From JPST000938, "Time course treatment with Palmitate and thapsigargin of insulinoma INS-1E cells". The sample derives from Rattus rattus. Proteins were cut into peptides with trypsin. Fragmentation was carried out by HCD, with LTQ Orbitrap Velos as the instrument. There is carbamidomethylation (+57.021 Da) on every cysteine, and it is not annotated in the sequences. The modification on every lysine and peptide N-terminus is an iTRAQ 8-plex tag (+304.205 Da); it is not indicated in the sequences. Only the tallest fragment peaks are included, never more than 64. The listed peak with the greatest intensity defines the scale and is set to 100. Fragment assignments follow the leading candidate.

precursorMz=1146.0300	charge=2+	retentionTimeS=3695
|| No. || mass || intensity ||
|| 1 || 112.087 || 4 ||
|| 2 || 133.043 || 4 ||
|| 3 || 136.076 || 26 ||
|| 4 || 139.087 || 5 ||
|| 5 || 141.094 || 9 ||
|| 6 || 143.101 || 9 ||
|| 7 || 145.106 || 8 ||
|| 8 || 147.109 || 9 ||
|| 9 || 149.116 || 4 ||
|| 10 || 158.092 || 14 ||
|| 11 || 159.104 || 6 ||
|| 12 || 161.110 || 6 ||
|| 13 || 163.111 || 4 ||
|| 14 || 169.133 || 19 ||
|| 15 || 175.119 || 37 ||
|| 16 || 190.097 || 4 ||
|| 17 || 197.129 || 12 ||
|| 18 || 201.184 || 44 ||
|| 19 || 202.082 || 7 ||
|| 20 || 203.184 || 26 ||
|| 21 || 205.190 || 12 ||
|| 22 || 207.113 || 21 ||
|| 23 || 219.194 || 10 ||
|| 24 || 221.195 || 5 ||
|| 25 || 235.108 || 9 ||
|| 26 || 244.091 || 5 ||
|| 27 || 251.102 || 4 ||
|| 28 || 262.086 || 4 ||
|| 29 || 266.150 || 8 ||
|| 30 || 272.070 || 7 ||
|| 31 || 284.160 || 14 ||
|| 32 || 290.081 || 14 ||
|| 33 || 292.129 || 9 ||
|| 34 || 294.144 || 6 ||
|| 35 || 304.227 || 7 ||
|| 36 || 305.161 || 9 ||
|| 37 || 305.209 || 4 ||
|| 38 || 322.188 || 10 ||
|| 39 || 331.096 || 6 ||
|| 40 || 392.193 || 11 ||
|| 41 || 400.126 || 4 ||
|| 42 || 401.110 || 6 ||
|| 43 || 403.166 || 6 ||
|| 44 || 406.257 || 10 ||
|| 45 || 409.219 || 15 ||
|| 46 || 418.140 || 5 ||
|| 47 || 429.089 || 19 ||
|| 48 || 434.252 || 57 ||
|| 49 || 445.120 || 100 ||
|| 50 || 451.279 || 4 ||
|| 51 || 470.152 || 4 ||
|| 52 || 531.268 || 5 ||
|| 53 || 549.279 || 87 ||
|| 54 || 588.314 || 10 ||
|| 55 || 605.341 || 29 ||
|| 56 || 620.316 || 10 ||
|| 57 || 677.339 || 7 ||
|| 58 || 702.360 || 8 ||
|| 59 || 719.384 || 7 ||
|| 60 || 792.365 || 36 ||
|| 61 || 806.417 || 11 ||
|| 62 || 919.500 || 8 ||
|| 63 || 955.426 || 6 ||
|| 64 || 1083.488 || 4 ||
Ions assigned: y(1)+ at 175.119, y(2)+ at 322.188, y(3)+ at 409.219, y(5)+ at 605.341, y(6)+ at 719.384, y(7)+ at 806.417, y(8)+ at 919.500, b(1)+ at 434.252, b(2)+ at 549.279, b(3)+ at 620.316, b(4)+ at 677.339, b(5)+ at 792.365, b(6)+ at 955.426, b(7)+ at 1083.488, y(1)-NH3+ at 158.092, y(2)-NH3+ at 305.161, y(3)-NH3+ at 392.193, y(5)-NH3+ at 588.314, y(6)-NH3+ at 702.360, b(2)-H2O+ at 531.268, a(1)+ at 406.257, int PV-CO at 169.133, int PV at 197.129, int SN at 202.082, int SF-CO at 207.113, int SF at 235.108, int DAG at 244.091, int CE-CO at 262.086, int PVS-H2O at 266.150, int CE-H2O at 272.070, int PVS at 284.160, int CE at 290.081, int YQ at 292.129, int QCE-H2O at 400.126, int CEI at 403.166, int QCE at 418.140, Imm-R-NH3 at 112.087, Imm-C(cam) at 133.043, Imm-Y at 136.076, whole tag at 305.209
Sequences that fit:
1. EDAGDYQCEISNPVSFR (almost certain)
Modifications: only the fixed ones | Elemental formula: C90[13C]7H147N26[15N]O35S | Calculated mass: 2290.0479 Da | Precursor mass error: -1.1 ppm | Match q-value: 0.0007